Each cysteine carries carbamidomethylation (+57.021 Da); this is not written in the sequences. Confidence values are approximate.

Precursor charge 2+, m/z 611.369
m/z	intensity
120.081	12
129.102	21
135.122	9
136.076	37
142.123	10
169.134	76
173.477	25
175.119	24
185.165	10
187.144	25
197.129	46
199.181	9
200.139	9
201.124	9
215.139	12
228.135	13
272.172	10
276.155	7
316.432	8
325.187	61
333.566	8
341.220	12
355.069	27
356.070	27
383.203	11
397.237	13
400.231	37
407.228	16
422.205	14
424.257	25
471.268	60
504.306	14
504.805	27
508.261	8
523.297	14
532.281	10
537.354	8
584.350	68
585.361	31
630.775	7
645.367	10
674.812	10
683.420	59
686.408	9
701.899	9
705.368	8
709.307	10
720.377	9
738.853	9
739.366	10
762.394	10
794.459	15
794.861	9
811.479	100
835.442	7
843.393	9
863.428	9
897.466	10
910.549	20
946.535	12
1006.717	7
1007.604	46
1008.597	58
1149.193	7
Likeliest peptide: LTPVQVLAPQR
Estimated confidence: 99%
Modifications: none
Elemental formula: C55H96N16O15
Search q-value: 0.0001
Protein match: Leucine-rich repeat LGI family member 4 (Lgi4, Q8K1S1)
Position in protein: 303-313
Protein's organism: Mus musculus
Order not fixed by the main ion series: L1-T2, P9-Q10
Fragment matches: 175.119 (y_1), 187.144 (a_2), 197.129 (b_2-18), 200.139 (int(VQ-28)), 215.139 (b_2), 228.135 (int(VQ)), 325.187 (int(PVQ)), 341.220 (int(QVL)), 383.203 (y_3-17), 400.231 (y_3), 424.257 (int(PVQV)), 471.268 (y_4), 504.306 (y_9(2+)), 584.350 (y_5), 683.420 (y_6), 794.459 (y_7-17), 811.479 (y_7), 910.549 (y_8), 1007.604 (y_9)

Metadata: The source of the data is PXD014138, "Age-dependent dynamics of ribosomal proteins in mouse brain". Organism(s): Mus musculus. Experimental condition: strain: CD-1 IGS. The digesting enzyme was trypsin. Spectra were acquired on Orbitrap Fusion.